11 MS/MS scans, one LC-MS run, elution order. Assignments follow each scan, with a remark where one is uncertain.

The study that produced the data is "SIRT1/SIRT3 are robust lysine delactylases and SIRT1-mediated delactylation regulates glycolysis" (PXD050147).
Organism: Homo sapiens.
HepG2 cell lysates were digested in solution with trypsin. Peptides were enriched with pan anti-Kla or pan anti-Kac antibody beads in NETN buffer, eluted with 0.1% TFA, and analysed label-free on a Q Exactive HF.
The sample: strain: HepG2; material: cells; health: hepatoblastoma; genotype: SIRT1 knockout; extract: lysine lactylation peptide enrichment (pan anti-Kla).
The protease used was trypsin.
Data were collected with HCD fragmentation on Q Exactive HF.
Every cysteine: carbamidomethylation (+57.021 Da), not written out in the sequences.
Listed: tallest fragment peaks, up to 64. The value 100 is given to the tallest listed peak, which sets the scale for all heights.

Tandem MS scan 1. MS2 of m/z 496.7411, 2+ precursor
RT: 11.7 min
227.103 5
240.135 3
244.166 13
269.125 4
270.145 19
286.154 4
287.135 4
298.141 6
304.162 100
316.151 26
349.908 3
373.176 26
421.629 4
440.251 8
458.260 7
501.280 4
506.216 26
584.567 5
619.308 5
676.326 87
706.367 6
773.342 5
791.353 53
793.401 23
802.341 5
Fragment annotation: 304.16: y2 +ER; 506.22: y4 +SD; 619.31: y5 +L; 676.33: y6 +G; 791.35: y7 +D; 316.15: b2 +K[Lactyl]D; 373.18: b3 +G; 286.15: y2-H2O; 287.14: y2-NH3; 773.34: y7-H2O; 298.14: b2-H2O
Likeliest peptide: K[Lactyl]DGLSDER as its M+1 isotope 90%
Chemical formula: C39H66N12O18 | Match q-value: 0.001 | Stretches of unproven order: S5-D6, E7-R8

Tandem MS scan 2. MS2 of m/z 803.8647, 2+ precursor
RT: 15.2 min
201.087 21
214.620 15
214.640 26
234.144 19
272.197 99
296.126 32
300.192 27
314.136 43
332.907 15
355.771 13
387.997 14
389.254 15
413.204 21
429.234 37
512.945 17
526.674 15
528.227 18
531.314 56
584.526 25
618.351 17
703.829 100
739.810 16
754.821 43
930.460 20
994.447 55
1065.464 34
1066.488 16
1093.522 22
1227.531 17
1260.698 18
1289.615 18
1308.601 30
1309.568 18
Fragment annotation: 234.14: y2 +SK; 531.31: y4 +PK[Lactyl]; 618.35: y5 +S; 994.45: y8 +DM[Oxidation]N; 1093.52: y9 +V; 703.83: y12++ +PSE; 201.09: b2 +AE; 296.13: EPS-H2O internal; 314.14: EPS internal; 413.20: PSEV internal; 528.23: PSEVD internal
Likeliest peptide: AEPSEVDM[Oxidation]NSPK[Lactyl]SK 40%; or anything else 60%

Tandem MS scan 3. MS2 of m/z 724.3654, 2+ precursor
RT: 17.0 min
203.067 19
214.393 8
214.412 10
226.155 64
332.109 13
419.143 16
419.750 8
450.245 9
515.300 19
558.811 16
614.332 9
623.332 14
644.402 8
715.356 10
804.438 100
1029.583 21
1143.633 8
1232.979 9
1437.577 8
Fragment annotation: 450.25: y3 +FQR; 804.44: y6 +PGK[Lactyl]; 1029.58: y8 +PK; 515.30: y8++; 558.81: y9++ +S; 623.33: y10++ +E; 203.07: b2 +SD; 332.11: b3 +E; 419.14: b4 +S; 614.33: y10-H2O++; 715.36: precursor-H2O++; 226.16: PK internal
Likeliest peptide: SDESPKPGK[Lactyl]FQR 35%; or anything else 65%

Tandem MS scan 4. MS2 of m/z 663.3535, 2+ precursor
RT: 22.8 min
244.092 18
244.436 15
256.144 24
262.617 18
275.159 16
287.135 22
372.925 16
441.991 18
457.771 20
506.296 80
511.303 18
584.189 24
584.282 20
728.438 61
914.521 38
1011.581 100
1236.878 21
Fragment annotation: 728.44: y6; 914.52: y7 +W; 457.77: y7++; 1011.58: y8 +P; 506.30: y8++
Likeliest peptide: AGGEPWGAK[Lactyl]KPR 20%; or AGGEPWGAKK[Lactyl]PR 20%; or anything else 60%

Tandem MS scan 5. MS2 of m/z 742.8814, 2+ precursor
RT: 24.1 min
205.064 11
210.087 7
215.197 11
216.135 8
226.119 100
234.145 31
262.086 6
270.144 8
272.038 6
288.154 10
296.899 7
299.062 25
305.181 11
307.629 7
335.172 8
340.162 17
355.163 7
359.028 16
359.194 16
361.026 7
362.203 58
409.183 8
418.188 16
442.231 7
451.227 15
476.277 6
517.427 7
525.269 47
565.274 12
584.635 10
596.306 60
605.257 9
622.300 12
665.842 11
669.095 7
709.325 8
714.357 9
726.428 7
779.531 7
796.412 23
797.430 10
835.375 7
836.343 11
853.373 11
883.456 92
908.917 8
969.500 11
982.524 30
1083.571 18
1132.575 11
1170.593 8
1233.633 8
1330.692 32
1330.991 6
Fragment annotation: 476.28: y3 +TK[Lactyl]R; 726.43: y5 +HI; 969.50: y7 +NE; 1132.58: y8 +Y; 1233.63: y9 +T; 1330.69: y10 +P; 665.84: y10++; 714.36: y11++ +P; 335.17: b4-H2O
Likeliest peptide: GPPTYNEHITK[Lactyl]R 30%; or anything else 70%

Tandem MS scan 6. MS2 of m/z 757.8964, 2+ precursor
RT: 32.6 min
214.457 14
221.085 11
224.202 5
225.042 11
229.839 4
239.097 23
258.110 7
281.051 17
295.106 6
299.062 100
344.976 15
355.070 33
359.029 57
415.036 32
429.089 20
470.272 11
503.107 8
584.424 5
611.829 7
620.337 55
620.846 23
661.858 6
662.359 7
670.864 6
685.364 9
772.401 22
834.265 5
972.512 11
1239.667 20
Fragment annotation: 470.27: y4; 685.36: y6 +NT; 772.40: y7 +S; 972.51: y8 +K[Lactyl]; 1239.67: y11 +PGL; 620.34: y11++; 670.86: y12++ +T; 611.83: y11-NH3++; 661.86: y12-H2O++; 662.36: y12-NH3++; 258.11: b3-H2O
Likeliest peptide: SSTPGLK[Lactyl]SNTPTPR 40%; or anything else 60%

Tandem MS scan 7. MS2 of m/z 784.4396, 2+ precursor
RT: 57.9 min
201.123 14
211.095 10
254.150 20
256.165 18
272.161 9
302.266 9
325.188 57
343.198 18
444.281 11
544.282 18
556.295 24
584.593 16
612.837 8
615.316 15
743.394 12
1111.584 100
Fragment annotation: 544.28: y5; 615.32: y6 +A; 1111.58: y10; 556.30: y10++; 612.84: y11++ +L; 256.17: b3 +AAL; 343.20: b4 +S; 325.19: b4-H2O; 201.12: LS internal; 272.16: AK[Lactyl] internal
Likeliest peptide: AALSLPAK[Lactyl]QAPQGSR as its M+1 isotope 40%; or anything else 60%

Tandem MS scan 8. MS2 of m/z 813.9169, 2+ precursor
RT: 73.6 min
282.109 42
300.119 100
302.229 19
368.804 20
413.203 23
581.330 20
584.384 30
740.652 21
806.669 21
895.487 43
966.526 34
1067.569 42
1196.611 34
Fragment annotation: 581.33: y4; 895.49: y7 +LNS; 966.53: y8 +A; 1067.57: y9 +T; 1196.61: y10 +E; 300.12: b3-H2O; 413.20: b4-H2O
Likeliest peptide: DTTLETALNSK[Lactyl]AYK 35%; or anything else 65%

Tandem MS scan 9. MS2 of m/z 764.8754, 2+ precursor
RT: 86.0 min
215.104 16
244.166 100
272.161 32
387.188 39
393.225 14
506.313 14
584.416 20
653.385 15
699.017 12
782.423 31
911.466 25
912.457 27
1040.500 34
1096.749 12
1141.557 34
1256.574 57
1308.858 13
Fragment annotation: 393.23: y3 +AFR; 506.31: y4 +L; 653.39: y5 +F; 782.42: y6 +E; 911.47: y7 +E; 1040.50: y8 +E; 1141.56: y9 +T; 1256.57: y10 +D; 272.16: b2 +K[Lactyl]A; 387.19: b3 +D; 244.17: a2
Likeliest peptide: K[Lactyl]ADTEEEFLAFR as its M+1 isotope 90%
Chemical formula: C68H102N16O24 | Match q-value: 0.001 | Stretches of unproven order: K1-A2, A10-R12

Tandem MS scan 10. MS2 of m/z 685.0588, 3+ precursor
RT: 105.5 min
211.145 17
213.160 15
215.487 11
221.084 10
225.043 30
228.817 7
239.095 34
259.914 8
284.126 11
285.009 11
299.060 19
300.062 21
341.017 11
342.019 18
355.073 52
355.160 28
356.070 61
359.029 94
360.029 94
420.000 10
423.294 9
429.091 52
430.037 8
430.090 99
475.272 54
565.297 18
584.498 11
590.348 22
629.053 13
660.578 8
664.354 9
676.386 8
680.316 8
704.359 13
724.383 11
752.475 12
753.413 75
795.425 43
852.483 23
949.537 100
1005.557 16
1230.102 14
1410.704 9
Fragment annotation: 590.35: y5; 753.41: y6 +Y; 852.48: y7 +V; 949.54: y8 +P; 475.27: y8++; 213.16: b2 +LV; 724.38: b7; 795.43: b8 +A; 1005.56: b10 +PL; 284.13: PGE internal; 355.16: PGEA internal; 565.30: PGEAPL internal; 704.36: PVYSGK[Lactyl] internal
Likeliest peptide: LVLDPGEAPLVPVYSGK[Lactyl]VK 35%; or anything else 65%

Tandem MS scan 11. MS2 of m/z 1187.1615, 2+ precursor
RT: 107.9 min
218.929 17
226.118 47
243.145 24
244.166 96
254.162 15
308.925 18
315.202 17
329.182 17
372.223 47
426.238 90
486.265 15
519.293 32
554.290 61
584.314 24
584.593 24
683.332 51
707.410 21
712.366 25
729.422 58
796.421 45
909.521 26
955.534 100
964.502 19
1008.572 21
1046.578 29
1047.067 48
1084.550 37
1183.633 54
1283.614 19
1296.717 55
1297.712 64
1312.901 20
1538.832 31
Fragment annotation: 244.17: y2 +PK; 315.20: y3 +A; 372.22: y4 +G; 519.29: y5 +F; 729.42: y7 +PL; 955.53: y9 +PE; 1084.55: y10 +E; 1183.63: y11 +V; 1296.72: y12 +L; 1538.83: y14 +EI; 1046.58: y18++; 707.41: b6; 964.50: b8 +QE; 226.12: PQ internal; 329.18: QK[Lactyl] internal; 554.29: PQK[Lactyl]Q internal; 683.33: PQK[Lactyl]QE internal; 796.42: PQK[Lactyl]QEI internal; 1297.71: y12 M+1
Likeliest peptide: APIPQK[Lactyl]QEILVEPEPLFGAPK 90%
Chemical formula: C111H177N25O32 | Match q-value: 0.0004 | Stretches of unproven order: A1-I3, P4-K6, P13-E14, P15-L16, P20-K21